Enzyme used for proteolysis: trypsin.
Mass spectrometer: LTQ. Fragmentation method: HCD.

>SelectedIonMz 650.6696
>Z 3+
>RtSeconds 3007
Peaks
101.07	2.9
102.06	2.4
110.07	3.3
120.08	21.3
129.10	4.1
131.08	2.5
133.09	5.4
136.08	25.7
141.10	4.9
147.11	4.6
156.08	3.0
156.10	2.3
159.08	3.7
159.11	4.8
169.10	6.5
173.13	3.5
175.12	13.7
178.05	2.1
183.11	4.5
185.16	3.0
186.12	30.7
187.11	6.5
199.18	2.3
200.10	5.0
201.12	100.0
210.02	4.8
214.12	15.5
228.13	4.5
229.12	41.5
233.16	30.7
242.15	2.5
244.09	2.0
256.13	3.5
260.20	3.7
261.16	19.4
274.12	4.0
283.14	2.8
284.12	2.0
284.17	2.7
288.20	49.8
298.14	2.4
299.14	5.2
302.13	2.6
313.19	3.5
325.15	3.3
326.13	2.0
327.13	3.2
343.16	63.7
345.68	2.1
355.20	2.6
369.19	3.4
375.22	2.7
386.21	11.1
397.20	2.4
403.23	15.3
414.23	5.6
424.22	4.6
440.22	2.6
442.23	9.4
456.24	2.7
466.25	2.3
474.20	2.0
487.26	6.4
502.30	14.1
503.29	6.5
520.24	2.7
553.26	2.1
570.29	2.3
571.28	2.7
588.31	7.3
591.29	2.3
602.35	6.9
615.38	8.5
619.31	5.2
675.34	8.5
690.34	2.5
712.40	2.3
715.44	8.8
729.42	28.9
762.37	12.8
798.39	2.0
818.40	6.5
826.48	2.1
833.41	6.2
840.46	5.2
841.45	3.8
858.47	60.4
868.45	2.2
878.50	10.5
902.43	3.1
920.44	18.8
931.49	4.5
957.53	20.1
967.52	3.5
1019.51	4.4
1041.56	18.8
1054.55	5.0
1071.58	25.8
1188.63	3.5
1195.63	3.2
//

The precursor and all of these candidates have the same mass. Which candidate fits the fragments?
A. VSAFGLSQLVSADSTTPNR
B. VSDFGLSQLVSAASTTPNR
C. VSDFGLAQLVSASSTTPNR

It's C: VSDFGLAQLVSASSTTPNR. A count of matched b and y ions gives 6 for A, 8 for B and 16 for C.

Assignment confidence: 99%
Annotated peaks:
101.07  immonium Q
120.08  immonium F
159.11  a2
169.10  b2-H2O
175.12  y1
187.11  b2
284.12  b3-H2O
302.13  b3
369.19  y3-NH3
386.21  y3
487.26  y4
570.29  y5-H2O
571.28  y5-NH3
588.31  y5
619.31  b6
675.34  y6
690.34  b7
762.37  y7
818.40  b8
833.41  y8
902.43  y9-H2O
920.44  y9
931.49  b9
1019.51  y10
1188.63  b12